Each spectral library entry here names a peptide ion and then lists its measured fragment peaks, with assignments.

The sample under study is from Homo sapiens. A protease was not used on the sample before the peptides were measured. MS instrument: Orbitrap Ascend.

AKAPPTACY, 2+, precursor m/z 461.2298
110.071		7
115.087		6
120.081		19
123.044		6
129.102		48
131.082		7
132.102		11
133.086		9
136.076		37 "imm Y"
141.103		9
157.134		18
159.113		28
165.055		37
171.149		11
182.081		52 "y1"
185.128		7
187.108		17
189.087		6
197.129		6
200.103		9
200.140		12 "b2"
203.140		6
221.085		11
222.059		8
225.044		5
227.103		11
239.085		5
239.150		9
243.135		15
253.167		7 "b3-H2O"
255.134		10
270.146		5
281.113		7
285.090		22 "y2"
296.161		7
310.183		8 "b7-H2O(2+)"
331.165		11
345.186		6
354.129		5
358.199		10
367.199		8
379.737		5
381.213		5
394.204		5
397.210		12
401.729		5
403.722		17
425.201		10
438.234		6
443.093		7
443.134		5
443.213		13
452.755		10
470.208		9
479.262		6
485.226		9
497.239		6
505.248		6
523.287		5
533.241		9
535.274		10
541.245		9
545.256		6
548.319		9 "b6-H2O"
549.305		6 "b6-NH3"
554.228		9 "y5"
563.267		30
563.319		5
566.329		11 "b6"
587.278		6
594.326		18
609.374		6 "a7"
637.369		20 "b7"
645.327		7
646.324		13
647.333		34
651.283		16 "y6"
663.329		8
674.312		11
689.363		9
697.336		13
716.358		30
717.367		80
722.334		18
723.271		6
734.367		77
740.378		22 "b8"
746.391		10
774.384		21
776.400		9
789.372		23
791.408		7
792.431		6
803.389		100
808.405		10
820.389		22
821.399		90
830.469		12
831.387		22
902.499		11
Est. probability: 99%

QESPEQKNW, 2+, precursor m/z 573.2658
118.123		2
129.102		8
135.027		2
136.076		2
152.056		2
157.097		3 "internal SP-CO"
159.092		23 "imm W"
167.082		2 "internal SP-H2O"
185.092		3 "internal SP"
188.071		20
195.076		5
199.109		3 "internal PE-CO"
205.097		6 "y1"
212.103		7
213.087		4
223.071		2
227.103		6 "internal PE"
230.114		10 "a2"
239.150		3
240.098		10 "b2-H2O"
240.134		5
241.082		10 "b2-NH3"
244.130		2
257.160		2 "internal QK"
258.108		15 "b2"
259.123		3
273.135		1
285.087		3
300.120		3
302.114		7 "y2-NH3"
314.135		3 "internal ESP"
319.140		10 "y2"
327.129		10 "b3-H2O"
328.113		5 "b3-NH3"
345.141		6 "b3"
355.161		11 "internal PEQ"
371.203		2 "internal QKN"
378.685		2
379.160		2
392.193		3 "y6-H2O(2+)"
425.167		2 "b4-NH3"
435.710		2 "y7-H2O(2+)"
436.203		3 "y7-NH3(2+)"
442.194		3 "b4"
444.713		4 "y7(2+)"
447.236		10 "y3"
454.202		1
462.711		4 "b8-NH3(2+)"
466.231		2
471.719		2
483.257		7 "internal PEQK"
519.217		2
523.765		2
529.715		2
533.237		2
541.252		2
541.750		4
542.246		6
553.223		7 "b5-H2O"
554.213		4 "b5-NH3"
555.259		2
555.282		2
557.283		3 "y4-H2O"
558.268		5 "y4-NH3"
564.203		3
570.289		6
571.239		2 "b5"
575.292		9 "y4"
579.290		3
597.299		5 "internal PEQKN"
598.287		2
615.310		2
666.322		2
669.302		2
681.284		11 "b6-H2O"
684.329		4
685.324		3
687.317		2 "y5-NH3"
699.293		3 "b6"
756.371		2
766.334		4
784.367		17 "y6-NH3"
792.353		2
801.390		66 "y6"
809.377		20 "b7-H2O"
827.395		2 "b7"
871.395		6 "y7-NH3"
888.422		28 "y7"
905.412		10
906.398		4
907.379		2
923.428		15 "b8-H2O"
924.408		11 "b8-NH3"
925.393		18
941.435		3 "b8"
942.417		2
1092.463		7
1110.486		30
1111.475		7
1127.511		100
Est. probability: 99%

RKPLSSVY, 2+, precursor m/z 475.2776
110.071		1
120.081		1
123.044		2
129.102		6
132.102		1
136.076		10 "imm Y"
141.102		2
147.044		1
147.077		1
159.113		7
165.055		8
182.082		16 "y1"
183.150		2
187.108		2
187.144		8
201.124		1
215.140		1
234.177		1
256.130		2
261.201		2
268.687		2
275.197		1
277.692		3
281.150		4 "y2"
282.684		3 "b5-H2O(2+)"
285.204		2 "b2"
291.690		2 "b5(2+)"
297.708		3
301.151		2
303.691		2
312.204		1
318.221		2
318.713		3
321.209		5
327.227		1
352.732		1
423.199		1
436.267		1
457.267		1
467.346		4 "a4"
495.341		7 "b4"
549.314		1
564.362		8 "b5-H2O"
566.413		6
582.374		6 "b5"
594.410		3
604.261		1
618.404		6
633.384		7
639.394		2
641.410		3 "a6"
648.385		5
651.395		24 "b6-H2O"
663.430		4
665.359		1
669.405		25 "b6"
673.390		2
681.440		1
705.442		6
722.468		21
732.452		10
735.353		8
740.479		100 "a7"
750.460		18 "b7-H2O"
768.388		1
768.474		43 "b7"
775.335		2
799.364		1
931.532		3
949.547		52 "parent"
Est. probability: 99%

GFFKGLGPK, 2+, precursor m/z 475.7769
118.123		7
120.081		46 "imm F"
120.993		4
121.000		4
121.015		4
121.022		5
121.040		10
121.047		6
121.054		4
129.102		13 "y1-H2O"
133.086		90
173.092		8
175.097		4
177.102		24 "a2"
177.112		24
184.073		3
188.071		6
201.088		3
205.097		3 "b2"
207.101		3
207.113		4
209.104		3
221.084		5
221.095		6
221.117		3
221.138		8
239.149		3
243.101		3
244.166		3 "y2"
249.110		3
263.125		3
265.164		6
271.134		15
273.111		2
276.171		3
278.150		2
279.121		3
281.051		4
283.176		4 "y3-H2O"
286.172		3
288.637		2
294.149		2
295.102		3
296.159		2
299.109		7
301.187		8 "y3"
309.191		5
315.676		2
322.188		5
327.201		5
335.149		4
346.714		3
351.168		2
353.217		4
360.212		3
363.155		6
369.120		3
371.174		4
371.228		13
385.103		2
387.179		5
393.676		2
403.155		2
405.099		2
405.155		2
405.190		4
414.044		2
415.253		16
417.120		2
423.166		4
423.201		6
429.154		2
439.142		3
439.177		7
447.266		4 "y8(2+)"
457.149		3
457.189		6
458.256		3
459.280		95
459.321		5
470.227		3
471.293		23 "y5"
483.765		2
484.265		4
503.298		3
583.146		2
599.329		11
599.388		21 "y6"
609.272		2
617.342		9
630.345		8
650.365		3 "b6"
707.387		6 "b7"
730.423		8
746.456		68 "y7"
777.429		3
798.365		2
841.333		16
915.364		9
950.547		100 "parent"
Est. probability: 99%

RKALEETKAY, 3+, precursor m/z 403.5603
110.071		22
111.008		8
119.049		8
120.081		9
123.044		5
129.018		40
129.066		5
129.102		100
132.102		6
133.032		9
136.062		6
136.076		92 "imm Y"
139.003		25
139.073		5
147.044		7
150.058		12
155.118		4
157.014		7
164.627		4
165.055		41
167.082		7
169.619		11 "b3-H2O(2+)"
182.081		59 "y1"
185.081		17
212.140		6
213.087		15
230.150		23
235.166		10 "b4(2+)"
240.135		5
241.083		5
243.134		5
259.154		6
261.091		5
263.180		6
266.125		7
268.177		5 "b2-NH3"
285.204		7 "b2"
285.690		12
321.852		5
328.246		7 "a3"
343.202		4
356.241		13 "b3"
375.841		6
381.215		14 "y3"
396.237		6
397.889		5 "parent-NH3(3+)"
401.206		8
412.220		12
414.734		5 "b7(2+)"
430.230		10 "internal ETKA"
439.280		7
441.331		79 "a4"
451.752		5
452.216		5
467.274		25
469.325		10 "b4"
469.776		9 "b8-H2O(2+)"
482.263		14 "y4"
521.249		6
523.254		7
525.282		6
541.263		14
559.270		5
570.375		5 "a5"
593.293		7 "y5-H2O"
598.370		14 "b5"
611.306		7 "y5"
653.337		7
670.365		11
699.417		6 "a6"
722.340		7 "y6-H2O"
725.405		25
727.409		18 "b6"
740.347		8 "y6"
777.451		10
786.424		14
800.464		9 "a7"
803.356		4
810.449		16 "b7-H2O"
828.461		12 "b7"
845.488		10
912.428		8
914.481		11
930.450		21
947.471		19
956.550		13 "b8"
991.546		14
999.582		11
1009.582		41 "b9-H2O"
1027.595		35 "b9"
1045.603		30
1058.502		8
1066.511		41
1077.546		19
1084.521		32
1096.577		15
1107.494		15
1162.643		16
1190.649		30
1208.664		83 "parent"
Est. probability: 99%